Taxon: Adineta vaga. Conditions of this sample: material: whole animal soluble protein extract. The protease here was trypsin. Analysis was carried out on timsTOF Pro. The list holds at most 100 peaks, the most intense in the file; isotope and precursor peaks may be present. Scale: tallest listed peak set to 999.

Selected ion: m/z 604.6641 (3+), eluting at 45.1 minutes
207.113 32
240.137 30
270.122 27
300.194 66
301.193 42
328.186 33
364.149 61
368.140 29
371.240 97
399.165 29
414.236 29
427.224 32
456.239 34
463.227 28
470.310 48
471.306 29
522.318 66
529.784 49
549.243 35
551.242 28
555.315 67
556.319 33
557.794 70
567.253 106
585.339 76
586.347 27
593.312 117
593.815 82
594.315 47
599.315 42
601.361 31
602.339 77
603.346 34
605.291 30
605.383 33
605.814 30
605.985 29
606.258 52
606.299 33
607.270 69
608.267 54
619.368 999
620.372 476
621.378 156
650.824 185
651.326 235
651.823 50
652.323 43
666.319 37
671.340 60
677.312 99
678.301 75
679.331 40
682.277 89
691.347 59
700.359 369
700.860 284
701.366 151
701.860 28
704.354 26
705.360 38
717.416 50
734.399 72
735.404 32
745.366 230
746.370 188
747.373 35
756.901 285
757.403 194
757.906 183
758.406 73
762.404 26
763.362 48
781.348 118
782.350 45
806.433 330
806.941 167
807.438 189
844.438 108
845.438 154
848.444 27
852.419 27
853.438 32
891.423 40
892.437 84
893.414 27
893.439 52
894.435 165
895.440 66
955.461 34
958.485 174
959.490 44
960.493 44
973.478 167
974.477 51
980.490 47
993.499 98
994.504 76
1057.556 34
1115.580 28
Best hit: SLVIVDAGVSHDPPHIR
Chance of being right: 99%
Also possible: none close
PTMs: none
Formula: C80H130N24O24
Theoretical neutral mass: 1810.9690 Da
Precursor error: +0.8 ppm
Matched intensity: 59%
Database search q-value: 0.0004
Measured neutral mass: 1810.970 Da
Residues whose order the peaks leave open: S1-L2, S10-H11, P14-R17
Marked peaks:
m/z 300.19: b3
m/z 328.19: int IVD
m/z 427.22: y7-H2O^2
m/z 522.32: y4
m/z 557.79: y10^2
m/z 593.31: y11^2
m/z 593.82: y11^2+i
m/z 594.32: y11^2+2i
m/z 602.34: y5-NH3
m/z 603.35: y5-NH3+i
m/z 619.37: y5
m/z 620.37: y5+i
m/z 621.38: y5+2i
m/z 650.82: y12^2
m/z 651.33: y12^2+i
m/z 651.82: y12^2+2i
m/z 652.32: y12^2+3i
m/z 691.35: y13-H2O^2
m/z 700.36: y13^2
m/z 700.86: y13^2+i
m/z 701.37: y13^2+2i
m/z 734.40: y6
m/z 735.40: y6+i
m/z 756.90: y14^2
m/z 757.40: y14^2+i
m/z 757.91: y14^2+2i
m/z 758.41: y14^2+3i
m/z 806.43: y15^2
m/z 806.94: y15^2+i
m/z 807.44: y15^2+2i
m/z 853.44: y7-H2O
m/z 958.49: y8
m/z 959.49: y8+i
m/z 960.49: y8+2i
m/z 1057.56: y9